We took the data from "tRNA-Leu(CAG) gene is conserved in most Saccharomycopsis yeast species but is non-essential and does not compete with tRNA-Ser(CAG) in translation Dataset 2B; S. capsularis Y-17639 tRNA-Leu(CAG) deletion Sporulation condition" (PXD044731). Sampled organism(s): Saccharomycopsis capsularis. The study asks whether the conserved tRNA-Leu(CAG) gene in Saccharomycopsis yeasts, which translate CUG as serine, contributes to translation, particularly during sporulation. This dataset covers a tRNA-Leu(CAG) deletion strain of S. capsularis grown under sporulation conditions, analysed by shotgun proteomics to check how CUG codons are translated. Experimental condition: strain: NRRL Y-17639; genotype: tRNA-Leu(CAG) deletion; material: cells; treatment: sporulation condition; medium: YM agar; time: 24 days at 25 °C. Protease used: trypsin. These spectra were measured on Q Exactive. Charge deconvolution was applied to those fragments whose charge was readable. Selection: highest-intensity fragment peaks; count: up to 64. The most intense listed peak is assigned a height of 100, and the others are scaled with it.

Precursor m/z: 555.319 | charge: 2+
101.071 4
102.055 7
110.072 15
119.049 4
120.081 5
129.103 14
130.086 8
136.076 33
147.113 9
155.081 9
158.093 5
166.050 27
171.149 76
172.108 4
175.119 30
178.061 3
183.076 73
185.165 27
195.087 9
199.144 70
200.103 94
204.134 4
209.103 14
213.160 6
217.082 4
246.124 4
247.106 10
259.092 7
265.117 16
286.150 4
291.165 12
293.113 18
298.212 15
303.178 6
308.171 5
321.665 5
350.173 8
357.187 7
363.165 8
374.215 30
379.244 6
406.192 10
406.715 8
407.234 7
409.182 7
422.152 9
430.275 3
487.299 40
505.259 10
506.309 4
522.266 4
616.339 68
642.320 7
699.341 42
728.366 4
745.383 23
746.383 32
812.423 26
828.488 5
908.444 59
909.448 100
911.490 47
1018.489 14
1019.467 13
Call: VVVIGHVDSGK
Posterior probability: 99%
Formula: C49H84N14O15 | Theoretical neutral mass: 1108.6241 Da | Share of listed intensity explained: 32% | Cleavages seen: 9 of 10 | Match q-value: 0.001 | Cleavage: one end was not made by the enzyme | Order not fixed by the main ion series: none
Peak assignments:
* 110.072 = H immonium
* 129.103 = y1-H2O
* 130.086 = y1-NH3
* 147.113 = y1
* 171.149 = a2
* 199.144 = b2
* 204.134 = y2
* 291.165 = y3
* 298.212 = b3
* 308.171 = internal IGH
* 321.665 = y6²⁺
* 350.173 = y7²⁺
* 406.192 = y4
* 406.715 = y8²⁺
* 409.182 = internal GHVD
* 505.259 = y5
* 642.320 = y6
* 699.341 = y7
* 812.423 = y8
* 911.490 = y9